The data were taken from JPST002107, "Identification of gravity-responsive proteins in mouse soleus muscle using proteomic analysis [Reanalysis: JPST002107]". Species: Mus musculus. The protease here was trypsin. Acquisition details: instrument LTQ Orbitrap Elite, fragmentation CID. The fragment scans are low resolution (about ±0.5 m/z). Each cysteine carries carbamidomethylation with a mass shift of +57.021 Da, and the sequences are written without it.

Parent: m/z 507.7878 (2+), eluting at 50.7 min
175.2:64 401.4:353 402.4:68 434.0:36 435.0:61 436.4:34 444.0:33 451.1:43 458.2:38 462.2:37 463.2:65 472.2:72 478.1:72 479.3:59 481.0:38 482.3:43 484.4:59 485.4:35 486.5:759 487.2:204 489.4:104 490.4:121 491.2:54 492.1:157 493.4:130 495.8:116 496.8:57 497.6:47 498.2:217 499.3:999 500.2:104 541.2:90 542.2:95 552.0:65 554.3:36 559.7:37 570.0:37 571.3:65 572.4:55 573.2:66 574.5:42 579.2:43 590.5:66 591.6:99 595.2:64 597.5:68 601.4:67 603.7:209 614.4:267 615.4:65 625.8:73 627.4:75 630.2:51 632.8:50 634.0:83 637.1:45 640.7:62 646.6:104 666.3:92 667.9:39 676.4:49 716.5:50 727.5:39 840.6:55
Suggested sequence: [Carbamyl]-VRAEDLLR (confidence 80%)
Peak labels: 175.2 [y(1)], 401.4 [y(3)], 402.4 [y(3) M+1], 482.3 [b(4)-17], 614.4 [b(5)], 615.4 [b(5) M+1], 627.4 [y(5)-18], 716.5 [y(6)], 727.5 [b(6)], 840.6 [b(7)]